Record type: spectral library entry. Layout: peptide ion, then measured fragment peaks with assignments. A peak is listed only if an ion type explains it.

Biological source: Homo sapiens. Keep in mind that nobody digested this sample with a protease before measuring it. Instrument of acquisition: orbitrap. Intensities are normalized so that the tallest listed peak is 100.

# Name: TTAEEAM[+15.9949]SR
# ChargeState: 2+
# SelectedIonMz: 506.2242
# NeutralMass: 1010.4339
74.061(21) [a(1)]; 84.045(5) [imm E-H2O]; 145.097(9) [internal TA-CO]; 173.092(19) [internal TA]; 175.107(60) [a(2)];
185.092(48) [b(2)-H2O]; 201.087(21) [internal AE]; 203.103(41) [b(2)]; 256.129(25) [b(3)-H2O]; 262.153(6) [y(2)];
409.185(5) [y(3)]; 416.228(13) [y(4)-CH4SO]; 480.223(35) [y(4)]; 545.268(23) [y(5)-CH4SO]; 609.266(53) [y(5)];
674.311(32) [y(6)-CH4SO]; 720.294(7) [y(6)-H2O]; 738.310(56) [y(6)]; 745.348(79) [y(7)-CH4SO]; 809.346(100) [y(7)]
END
Match probability: 99%